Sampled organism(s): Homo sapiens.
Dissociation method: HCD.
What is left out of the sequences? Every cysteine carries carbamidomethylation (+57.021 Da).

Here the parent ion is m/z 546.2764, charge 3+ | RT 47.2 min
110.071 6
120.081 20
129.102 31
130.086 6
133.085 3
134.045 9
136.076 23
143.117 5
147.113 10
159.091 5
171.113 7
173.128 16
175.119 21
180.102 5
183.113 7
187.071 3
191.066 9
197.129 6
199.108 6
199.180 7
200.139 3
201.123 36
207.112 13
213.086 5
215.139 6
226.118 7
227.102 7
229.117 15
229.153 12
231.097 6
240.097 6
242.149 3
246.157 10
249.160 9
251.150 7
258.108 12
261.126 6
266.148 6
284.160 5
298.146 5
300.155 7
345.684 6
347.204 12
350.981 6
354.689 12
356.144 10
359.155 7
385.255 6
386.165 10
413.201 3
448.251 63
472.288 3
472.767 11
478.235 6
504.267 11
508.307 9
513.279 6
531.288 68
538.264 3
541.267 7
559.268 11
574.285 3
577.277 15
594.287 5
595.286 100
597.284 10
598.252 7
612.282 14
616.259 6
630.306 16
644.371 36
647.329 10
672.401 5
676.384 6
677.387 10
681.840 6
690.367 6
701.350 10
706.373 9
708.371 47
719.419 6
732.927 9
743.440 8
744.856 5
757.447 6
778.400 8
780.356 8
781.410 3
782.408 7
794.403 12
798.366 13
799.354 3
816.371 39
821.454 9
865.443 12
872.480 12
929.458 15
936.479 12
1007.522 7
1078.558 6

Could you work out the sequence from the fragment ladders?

Charge 3+ and m/z 546.2764 put the neutral mass of the precursor at 1635.807 Da.

The y ladder begins at 19.018 (water plus a proton) and is read from the C-terminus:
y1 175.119: +156.101 = R
y2 246.157: +71.038 = A
y3 347.204: +101.047 = T
y4 448.251: +101.047 = T
y5 595.286: +147.035 = M(+15.99)
y6 708.371: +113.085 = L/I
y7 821.454: +113.083 = L/I
y8 936.479: +115.025 = D
y9 1007.522: +71.043 = A
y10 1078.558: +71.036 = A
The whole peptide (MH+) lies 558.26 above the last y ion, matching an unassigned stretch

b-ion series, N-terminus onward, starting at 1.007 (a proton):
b2 201.123: +200.116 = possibly L/I + S, or T + V
b? 559.268: +358.145 = an unassigned stretch
b? 630.306: +71.038 = A
b? 701.350: +71.044 = A
b? 816.371: +115.021 = D
b? 929.458: +113.087 = L/I

Result: {200.116}{358.145}AADLLM[Oxidation]TTAR, incomplete where a mass is shown. Any L could be I.

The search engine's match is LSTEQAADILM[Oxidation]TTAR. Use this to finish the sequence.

200.116 Da is LS, whose residues add up to 200.116.
358.145 Da is TEQ, whose residues add up to 358.149.
The peptide's calculated mass is 1635.814 Da.

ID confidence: near certain, 99%
Annotated peaks:
173.13 → a2
175.12 → y1
183.11 → b2-H2O
187.07 → internal AD
201.12 → b2
213.09 → internal TE-H2O
229.12 → internal DI
231.10 → internal TE
240.10 → internal EQ-H2O
246.16 → y2
258.11 → internal EQ
261.13 → internal LM[Oxidation]
266.15 → y5-CH4SO++
284.16 → b3-H2O
298.15 → y5++
300.16 → internal ADI
345.68 → y6-H2O++
347.20 → y3
354.69 → y6++
359.16 → internal TEQ
386.17 → internal QAAD
413.20 → b4-H2O
448.25 → y4
504.27 → y9++
531.29 → y5-CH4SO
541.27 → b5-H2O
559.27 → b5
577.28 → y5-H2O
595.29 → y5
630.31 → b6
644.37 → y6-CH4SO
690.37 → y6-H2O
701.35 → b7
708.37 → y6
798.37 → b8-H2O
799.35 → b8-NH3
816.37 → b8
821.45 → y7
872.48 → y8-CH4SO
929.46 → b9
936.48 → y8
1007.52 → y9
1078.56 → y10